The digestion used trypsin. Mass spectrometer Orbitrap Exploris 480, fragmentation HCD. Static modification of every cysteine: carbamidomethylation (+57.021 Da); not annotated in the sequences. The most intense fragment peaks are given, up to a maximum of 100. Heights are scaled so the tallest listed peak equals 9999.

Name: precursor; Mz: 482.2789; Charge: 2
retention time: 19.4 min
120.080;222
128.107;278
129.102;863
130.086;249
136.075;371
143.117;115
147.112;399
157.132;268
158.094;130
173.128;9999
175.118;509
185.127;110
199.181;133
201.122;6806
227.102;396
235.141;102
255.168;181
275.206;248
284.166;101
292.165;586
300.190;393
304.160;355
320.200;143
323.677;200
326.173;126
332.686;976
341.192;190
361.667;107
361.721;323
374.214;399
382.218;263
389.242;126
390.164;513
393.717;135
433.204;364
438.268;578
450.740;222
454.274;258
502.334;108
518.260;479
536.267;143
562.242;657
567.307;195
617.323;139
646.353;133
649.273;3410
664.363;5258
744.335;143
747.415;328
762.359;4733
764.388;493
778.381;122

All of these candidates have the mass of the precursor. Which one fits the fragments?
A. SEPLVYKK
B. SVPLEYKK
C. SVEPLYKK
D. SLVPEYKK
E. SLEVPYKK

D fits best.

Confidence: 99%
Assigned peaks:
y_1 147.112
y_2 275.206
y_3 438.268
y_4 567.307
y_5 664.363
y_5++ 332.686
y_6++ 382.218
b_2 201.122
b_3 300.190
y_1-H2O 129.102
y_1-NH3 130.086
y_5-H2O 646.353
y_5-H2O++ 323.677
a_2 173.128
int PE 227.102
int YK 292.165
int PEY 390.164
int PEYK 518.260
Imm-Y 136.075